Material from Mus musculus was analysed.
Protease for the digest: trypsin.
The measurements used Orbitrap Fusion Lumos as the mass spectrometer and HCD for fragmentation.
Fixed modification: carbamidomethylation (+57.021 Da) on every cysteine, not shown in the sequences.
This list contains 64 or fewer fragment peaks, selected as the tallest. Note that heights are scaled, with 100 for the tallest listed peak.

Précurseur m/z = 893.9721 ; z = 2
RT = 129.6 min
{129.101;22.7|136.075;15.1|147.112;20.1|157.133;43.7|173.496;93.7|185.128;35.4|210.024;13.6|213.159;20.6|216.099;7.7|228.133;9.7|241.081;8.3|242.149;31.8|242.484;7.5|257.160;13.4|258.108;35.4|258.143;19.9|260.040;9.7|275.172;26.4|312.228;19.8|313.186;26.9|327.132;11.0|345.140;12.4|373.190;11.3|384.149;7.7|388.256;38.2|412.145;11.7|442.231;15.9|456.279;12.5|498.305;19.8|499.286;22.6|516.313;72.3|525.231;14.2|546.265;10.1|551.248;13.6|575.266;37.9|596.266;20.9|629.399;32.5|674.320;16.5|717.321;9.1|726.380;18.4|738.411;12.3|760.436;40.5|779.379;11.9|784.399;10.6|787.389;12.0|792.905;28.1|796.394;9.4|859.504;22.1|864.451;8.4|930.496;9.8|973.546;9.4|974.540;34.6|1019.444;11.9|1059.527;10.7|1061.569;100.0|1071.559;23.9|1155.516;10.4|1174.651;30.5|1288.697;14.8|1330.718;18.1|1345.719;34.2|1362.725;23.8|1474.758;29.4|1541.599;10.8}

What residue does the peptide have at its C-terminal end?
It is lysine (K).

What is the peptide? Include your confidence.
{"ALQEGNLSDVMIQIQK": "high"}

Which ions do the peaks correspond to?
147.11 -> y1 +K, 275.17 -> y2 +Q, 388.26 -> y3 +I, 516.31 -> y4 +Q, 629.40 -> y5 +I, 760.44 -> y6 +M, 859.50 -> y7 +V, 974.54 -> y8 +D, 1061.57 -> y9 +S, 1174.65 -> y10 +L, 1288.70 -> y11 +N, 1345.72 -> y12 +G, 1474.76 -> y13 +E, 185.13 -> b2 +AL, 313.19 -> b3 +Q, 442.23 -> b4 +E, 726.38 -> b7 +GNL, 129.10 -> y1-H2O, 257.16 -> y2-H2O, 258.14 -> y2-NH3, 498.31 -> y4-H2O, 499.29 -> y4-NH3, 792.91 -> y14-H2O++, 596.27 -> b6-NH3, 796.39 -> b8-NH3, 157.13 -> a2, 228.13 -> int(NL), 242.15 -> int(LQ), 258.11 -> int(QE), 373.19 -> int(MIQ)

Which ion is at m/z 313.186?
That's b3 at m/z 313.186, in other words the first 3 residues (ALQ), charge 1+.

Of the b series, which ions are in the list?
b2, b3, b4 and b7.

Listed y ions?
y1, y2, y3, y4, y5, y6, y7, y8, y9, y10, y11, y12 and y13.